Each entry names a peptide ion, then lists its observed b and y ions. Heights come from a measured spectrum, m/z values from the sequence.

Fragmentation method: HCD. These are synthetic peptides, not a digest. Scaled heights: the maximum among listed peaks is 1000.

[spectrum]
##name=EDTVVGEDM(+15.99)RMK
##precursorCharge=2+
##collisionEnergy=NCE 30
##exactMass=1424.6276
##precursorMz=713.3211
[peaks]
147.113  20 y1, 245.077  130 b2, 346.124  410 b3, 441.694  70 y7^2,
445.193  300 b4, 491.228  160 y8^2, 540.762  40 y9^2, 544.261  30 b5,
581.290  180 y4, 591.286  180 y10^2, 648.800  30 y11^2, 696.317  140 y5,
825.359  120 y6, 882.381  1000 y7, 981.449  680 y8, 1080.518  100 y9

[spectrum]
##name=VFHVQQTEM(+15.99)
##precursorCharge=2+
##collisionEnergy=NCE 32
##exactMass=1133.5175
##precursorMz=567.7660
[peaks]
166.053  1000 y1, 295.096  70 y2, 370.198  20 b6^2, 384.203  450 b3,
396.144  20 y3, 420.722  20 b7^2, 483.271  240 b4, 611.330  200 b5,
739.389  170 b6, 840.436  90 b7, 969.479  130 b8

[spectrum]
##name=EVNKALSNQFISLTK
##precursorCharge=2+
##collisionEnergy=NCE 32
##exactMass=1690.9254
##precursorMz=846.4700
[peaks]
147.113  621 y1, 229.118  310 b2, 248.160  862 y2, 343.161  172 b3,
361.245  241 y3, 448.277  1000 y4, 471.256  172 b4, 492.759  138 b9^2,
542.293  552 b5, 561.361  276 y5, 566.293  69 b10^2, 655.377  276 b6,
675.393  207 y12^2, 708.429  241 y6, 732.414  172 y13^2, 742.409  69 b7,
773.417  69 b14^2, 781.949  69 y14^2, 950.531  207 y8, 984.511  103 b9,
1037.563  689 y9, 1131.579  69 b10, 1150.647  724 y10, 1221.684  793 y11,
1331.695  69 b12, 1349.779  103 y12

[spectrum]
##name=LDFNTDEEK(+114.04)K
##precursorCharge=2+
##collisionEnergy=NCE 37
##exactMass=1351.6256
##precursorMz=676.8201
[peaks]
147.113  200 y1, 229.118  690 b2, 376.187  70 b3, 389.251  1000 y2,
518.293  310 y3, 647.336  410 y4, 762.363  570 y5, 863.411  830 y6,
977.453  520 y7, 1124.522  220 y8, 1239.549  150 y9

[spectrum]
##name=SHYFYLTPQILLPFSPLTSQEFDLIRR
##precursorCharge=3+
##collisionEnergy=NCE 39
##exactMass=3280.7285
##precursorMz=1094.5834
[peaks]
175.119  180 y1, 225.098  1000 b2, 279.198  40 y4^2, 388.162  720 b3,
535.230  160 b4, 557.388  140 y4, 698.293  70 b5, 737.904  30 y12^2,
781.420  20 y13^2, 811.377  30 b6, 819.484  20 y6, 903.481  70 y15^2,
904.475  30 b15^2, 912.425  30 b7, 960.023  20 y16^2, 1016.565  10 y17^2,
1185.663  50 y20^2, 1236.187  20 y21^2, 1292.729  10 y22^2, 1474.801  10 y12,
1805.954  20 y15